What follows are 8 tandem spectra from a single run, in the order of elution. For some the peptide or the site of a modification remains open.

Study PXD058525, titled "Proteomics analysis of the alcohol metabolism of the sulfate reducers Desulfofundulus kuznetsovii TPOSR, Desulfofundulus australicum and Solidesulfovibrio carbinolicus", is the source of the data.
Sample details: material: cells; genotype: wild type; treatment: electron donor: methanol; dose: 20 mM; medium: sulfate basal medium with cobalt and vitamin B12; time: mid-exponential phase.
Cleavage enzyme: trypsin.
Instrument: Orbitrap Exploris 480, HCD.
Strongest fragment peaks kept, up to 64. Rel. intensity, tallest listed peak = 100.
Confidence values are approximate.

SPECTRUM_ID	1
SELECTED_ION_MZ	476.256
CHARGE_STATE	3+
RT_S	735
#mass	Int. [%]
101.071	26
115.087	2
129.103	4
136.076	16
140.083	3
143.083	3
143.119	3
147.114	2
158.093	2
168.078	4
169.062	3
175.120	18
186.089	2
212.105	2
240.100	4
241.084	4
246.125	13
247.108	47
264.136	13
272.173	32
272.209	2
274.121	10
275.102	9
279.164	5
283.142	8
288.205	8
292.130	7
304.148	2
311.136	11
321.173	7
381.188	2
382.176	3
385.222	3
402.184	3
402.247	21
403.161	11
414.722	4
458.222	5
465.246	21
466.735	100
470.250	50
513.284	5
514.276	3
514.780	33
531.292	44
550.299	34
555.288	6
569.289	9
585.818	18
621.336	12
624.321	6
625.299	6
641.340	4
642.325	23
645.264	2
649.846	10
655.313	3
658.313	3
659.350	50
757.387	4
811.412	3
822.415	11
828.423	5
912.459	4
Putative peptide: QGAAAVTGVDREPR
Estimated confidence: confident, 99%
Other possibilities: none found
Modifications: none
From protein: Methyltransferase domain-containing protein (C3Y92_10230, A0A4V0YQV1)
Precursor neutral mass: 1425.746 Da
Stretches of unproven order: G8-D10, R11-E12
Identified fragments:
prec-H2O(3+) 470.250
y10(2+) 550.299
y9(2+) 514.780
y2 272.173
a1 101.071
y8(2+) 465.246
y1 175.120
y11(2+) 585.818
y12(2+) 621.336
b4-NH3 311.136
y13(2+) 649.846
b12-H2O(2+) 569.289
y4(2+) 279.164
y13-NH3(2+) 641.340
b2-H2O 168.078
y7(2+) 414.722
y8-NH3 912.459
b3-NH3 240.100
b5-NH3 382.176
y7-NH3 811.412
b2-NH3 169.062
y5-NH3 655.313
AA internal 143.083
b5-H2O 381.188
AA-CO internal 115.087
b2 186.089
a2 158.093
Another precursor seems to contribute: QYQENLR [z=2] - y2 288.205, b2 292.130, y3 402.247, y4 531.292, y5 659.350, y6 822.415

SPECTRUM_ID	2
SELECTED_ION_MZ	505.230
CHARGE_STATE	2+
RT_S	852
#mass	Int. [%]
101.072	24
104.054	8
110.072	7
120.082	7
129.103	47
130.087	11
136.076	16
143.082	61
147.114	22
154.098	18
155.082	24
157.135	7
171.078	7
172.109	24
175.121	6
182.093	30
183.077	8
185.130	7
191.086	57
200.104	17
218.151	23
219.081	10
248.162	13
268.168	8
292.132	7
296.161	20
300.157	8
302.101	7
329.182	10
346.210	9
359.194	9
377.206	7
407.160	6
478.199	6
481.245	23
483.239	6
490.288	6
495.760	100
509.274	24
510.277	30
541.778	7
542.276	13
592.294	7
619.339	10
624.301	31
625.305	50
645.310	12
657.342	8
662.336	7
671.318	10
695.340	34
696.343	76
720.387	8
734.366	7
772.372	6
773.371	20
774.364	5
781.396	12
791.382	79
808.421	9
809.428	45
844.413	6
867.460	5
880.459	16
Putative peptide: SMGDEIETK
Estimated confidence: confident, 99%
Other possibilities: none found
Modifications: none
From protein: Adenylate cyclase (C3Y92_11435, A0A4P6HRA0)
Precursor neutral mass: 1008.445 Da
Stretches of unproven order: S1-M2
Identified fragments:
y7 791.382
a2 191.086
y1-H2O 129.103
y1 147.114
y7-H2O 773.371
y2 248.162
y1-NH3 130.087
y5 619.339
b2 219.081
y3-H2O 359.194
immonium M 104.054
y3 377.206
y6 734.366
GDE internal 302.101
y4 490.288
y7-NH3 774.364
Another precursor seems to contribute: QALADYQAK [z=2] - b2 200.104, y2 218.151, y3 346.210, y4 509.274, y5 624.301, y6 695.340, y7 808.421

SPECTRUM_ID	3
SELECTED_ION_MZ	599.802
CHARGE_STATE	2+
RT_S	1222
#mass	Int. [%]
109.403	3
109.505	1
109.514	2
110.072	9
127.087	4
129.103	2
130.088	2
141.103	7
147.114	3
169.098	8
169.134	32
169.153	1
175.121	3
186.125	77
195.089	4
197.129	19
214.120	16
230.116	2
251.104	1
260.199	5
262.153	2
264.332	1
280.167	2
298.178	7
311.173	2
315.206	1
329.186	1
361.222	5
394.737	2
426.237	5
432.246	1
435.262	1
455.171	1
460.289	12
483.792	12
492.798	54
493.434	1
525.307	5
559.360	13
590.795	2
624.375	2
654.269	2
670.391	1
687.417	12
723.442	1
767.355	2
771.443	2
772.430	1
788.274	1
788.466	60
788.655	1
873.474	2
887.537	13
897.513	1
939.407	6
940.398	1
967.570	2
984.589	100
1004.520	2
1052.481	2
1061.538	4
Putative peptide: HGMEQALGDLK
Estimated confidence: probable, 90%
Other possibilities: none found
Modifications: none
From protein: Uncharacterized protein (C3Y92_14985, A0A4P6HQL6)
Precursor neutral mass: 1197.589 Da
Stretches of unproven order: Q5-A6, G8-D9
Identified fragments:
immonium H 110.072
b9 939.407
y2 260.199
y10 1061.538
b2 195.089
y1 147.114
prec-H2O(2+) 590.795
b6 654.269
y1-H2O 129.103
b10 1052.481
b7 767.355
y8 873.474
y9 1004.520
y1-NH3 130.088
b4 455.171
y4 432.246
Another precursor seems to contribute: NVPVTQVVVSR [z=2] - y1 175.121, b2 214.120, y2 262.153, b3 311.173, y3 361.222, y4 460.289, y5 559.360, y6 687.417, y7 788.466, y8 887.537, y9 984.589

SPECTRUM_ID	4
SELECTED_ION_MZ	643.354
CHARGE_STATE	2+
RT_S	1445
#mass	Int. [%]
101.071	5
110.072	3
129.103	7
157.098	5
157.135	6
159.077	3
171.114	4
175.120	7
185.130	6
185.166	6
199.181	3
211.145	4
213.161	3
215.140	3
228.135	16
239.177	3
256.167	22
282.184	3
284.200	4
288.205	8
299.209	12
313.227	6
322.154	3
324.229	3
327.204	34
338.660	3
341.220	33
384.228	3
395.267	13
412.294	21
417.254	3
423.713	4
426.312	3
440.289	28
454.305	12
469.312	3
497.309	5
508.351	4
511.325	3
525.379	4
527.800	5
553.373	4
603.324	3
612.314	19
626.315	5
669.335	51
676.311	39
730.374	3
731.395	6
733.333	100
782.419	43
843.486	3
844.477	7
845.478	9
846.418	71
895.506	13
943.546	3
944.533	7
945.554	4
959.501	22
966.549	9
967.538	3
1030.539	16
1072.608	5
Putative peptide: VGVAIIGPAGEM[+15.9949]R
Estimated confidence: confident, 99%
Other possibilities: none found
Modifications: oxidation on M12
From protein: Aldehyde ferredoxin oxidoreductase (C3Y92_00790, A0A4V0YQC8)
Precursor neutral mass: 1284.693 Da
Stretches of unproven order: V1-G2, P8-E11
Identified fragments:
y7 733.333
y8 846.418
y7-CH4SO 669.335
y8-CH4SO 782.419
y6 676.311
b4 327.204
GVAI internal 341.220
b5 440.289
y9 959.501
b3 256.167
a5 412.294
y6-CH4SO 612.314
GVA internal 228.135
y10 1030.539
y9-CH4SO 895.506
a4 299.209
a2 129.103
y1 175.120
AI internal 185.130
AI-CO internal 157.135
b2 157.098
b6 553.373
y8(2+) 423.713
VA internal 171.114
VAI internal 284.200
a6 525.379
y6(2+) 338.660
y2 322.154

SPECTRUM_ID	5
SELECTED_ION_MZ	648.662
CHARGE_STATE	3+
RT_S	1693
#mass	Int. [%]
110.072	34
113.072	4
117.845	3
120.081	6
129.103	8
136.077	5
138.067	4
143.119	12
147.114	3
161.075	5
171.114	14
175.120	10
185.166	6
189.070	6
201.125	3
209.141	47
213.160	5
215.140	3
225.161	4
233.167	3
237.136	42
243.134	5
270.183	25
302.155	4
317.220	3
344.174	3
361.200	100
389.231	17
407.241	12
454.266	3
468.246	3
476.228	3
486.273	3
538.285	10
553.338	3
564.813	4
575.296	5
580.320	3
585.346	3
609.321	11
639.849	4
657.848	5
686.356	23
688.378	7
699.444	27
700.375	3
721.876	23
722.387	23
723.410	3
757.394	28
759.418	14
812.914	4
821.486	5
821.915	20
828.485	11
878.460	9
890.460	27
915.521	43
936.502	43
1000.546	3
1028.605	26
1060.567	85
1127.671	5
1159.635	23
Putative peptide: GMLEAAGGEGQVLGLDRDR
Estimated confidence: probable, 90%
Other possibilities: none found
Modifications: none
From protein: Ribosomal RNA small subunit methyltransferase H (rsmH, A0A4P6HZ71)
Precursor neutral mass: 1942.964 Da
Stretches of unproven order: G1-M2, G8-E9, G10-D18
Identified fragments:
y15(2+) 757.394
y13(2+) 686.356
y14(2+) 721.876
y16(2+) 821.915
y1 175.120
y17(2+) 878.460
b2 189.070
a2 161.075
y12(2+) 657.848
y16-H2O(2+) 812.914
b3 302.155
y10(2+) 564.813
Another precursor seems to contribute: GIVLSEPSVVAVK [z=2] - y1 147.114, b2 171.114, b3 270.183, y3 317.220, y7 699.444, y8 828.485, y9 915.521, y10 1028.605, y11 1127.671

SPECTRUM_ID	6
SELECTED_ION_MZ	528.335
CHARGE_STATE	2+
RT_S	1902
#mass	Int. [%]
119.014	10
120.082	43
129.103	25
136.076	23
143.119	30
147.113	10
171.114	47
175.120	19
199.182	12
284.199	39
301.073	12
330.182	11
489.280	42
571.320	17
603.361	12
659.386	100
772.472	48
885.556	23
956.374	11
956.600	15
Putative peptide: VALLGLGTVGR
Estimated confidence: confident, 99%
Other possibilities: none found
Modifications: none
Precursor neutral mass: 1054.655 Da
Stretches of unproven order: G5-L6, G7-G10
Identified fragments:
y7 659.386
y8 772.472
b2 171.114
y5 489.280
b3 284.199
a2 143.119
y9 885.556
y1 175.120
y10 956.600

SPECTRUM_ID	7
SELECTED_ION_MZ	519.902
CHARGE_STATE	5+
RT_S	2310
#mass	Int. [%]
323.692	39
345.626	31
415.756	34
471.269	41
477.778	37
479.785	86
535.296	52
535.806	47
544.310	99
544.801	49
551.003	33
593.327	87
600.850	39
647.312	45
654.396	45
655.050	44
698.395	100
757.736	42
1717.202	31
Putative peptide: ADHPLTPSRPLPLLEQALAPFRR
Estimated confidence: probable, 90%
Other possibilities: none found
Modifications: none
From protein: Na(+)/H(+) antiporter NhaA (nhaA, A0A4V0YQY9)
Precursor neutral mass: 2594.474 Da
Stretches of unproven order: A1-T6, P7-L11, P12-L13, A17-L18, A19-R23
Identified fragments:
b13(2+) 698.395
y9(2+) 544.310
b11(2+) 593.327
y8(2+) 479.785
y9-H2O(2+) 535.296
y17(3+) 654.396
y8-NH3(2+) 471.269
y10(2+) 600.850
y5(2+) 323.692
y7(2+) 415.756

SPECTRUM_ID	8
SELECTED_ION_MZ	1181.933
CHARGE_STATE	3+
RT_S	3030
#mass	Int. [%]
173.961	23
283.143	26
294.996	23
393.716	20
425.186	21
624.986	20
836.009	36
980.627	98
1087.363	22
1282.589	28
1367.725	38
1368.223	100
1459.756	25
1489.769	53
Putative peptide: YFNAAGADPDGQIGEDHDPETHLIPLVIAAALGR
Estimated confidence: possible, 60%
Other possibilities: none found
Precursor neutral mass: 3542.777 Da
Identified fragments:
y26(2+) M+1 1368.223
y10 980.627
y26(2+) 1367.725
y16(2+) 836.009
b24(2+) 1282.589
b3 425.186